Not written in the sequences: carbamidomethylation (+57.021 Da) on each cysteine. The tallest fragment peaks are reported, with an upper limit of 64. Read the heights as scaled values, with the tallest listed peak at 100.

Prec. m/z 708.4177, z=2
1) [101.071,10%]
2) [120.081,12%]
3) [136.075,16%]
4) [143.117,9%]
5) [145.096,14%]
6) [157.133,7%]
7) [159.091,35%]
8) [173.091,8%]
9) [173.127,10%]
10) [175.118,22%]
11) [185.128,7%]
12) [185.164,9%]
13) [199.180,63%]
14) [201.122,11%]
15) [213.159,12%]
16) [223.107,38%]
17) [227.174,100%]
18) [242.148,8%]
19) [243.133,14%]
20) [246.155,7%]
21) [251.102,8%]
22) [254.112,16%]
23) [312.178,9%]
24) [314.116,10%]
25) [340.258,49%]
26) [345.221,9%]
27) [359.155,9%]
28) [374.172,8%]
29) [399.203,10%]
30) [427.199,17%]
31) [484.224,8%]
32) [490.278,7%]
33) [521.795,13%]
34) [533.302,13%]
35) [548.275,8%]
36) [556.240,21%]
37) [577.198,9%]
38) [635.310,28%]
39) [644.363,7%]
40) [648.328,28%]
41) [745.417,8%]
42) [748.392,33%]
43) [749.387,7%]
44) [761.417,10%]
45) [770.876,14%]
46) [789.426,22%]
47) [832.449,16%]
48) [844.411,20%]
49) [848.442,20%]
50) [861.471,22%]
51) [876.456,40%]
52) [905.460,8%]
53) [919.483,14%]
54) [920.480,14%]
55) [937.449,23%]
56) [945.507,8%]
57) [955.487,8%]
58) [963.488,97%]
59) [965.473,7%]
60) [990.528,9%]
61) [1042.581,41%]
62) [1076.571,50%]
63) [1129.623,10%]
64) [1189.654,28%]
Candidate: LLLLSSGELLMAR (0.99)
Modified residues: none; Chemical formula: C63H114N16O18S; Theoretical neutral mass: 1414.8218 Da; Mass error: -0.7 ppm; Matched intensity: 40%; Bond coverage: 8 of 12; Precursor neutral mass: 1414.821 Da; Residues the ladder does not order: G7-L9, L10-M11
Peak identities: 175.118 [y1], 246.155 [y2], 490.278 [y4], 789.426 [y7], 876.456 [y8], 963.488 [y9], 1076.571 [y10], 1189.654 [y11], 227.174 [b2], 340.258 [b3], 199.180 [a2]

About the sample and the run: Conditions of this sample: organism: Synechococcus; treatment: cyanophage infection. Enzyme used for proteolysis: trypsin. The spectra come from Q Exactive, and fragmentation was by HCD.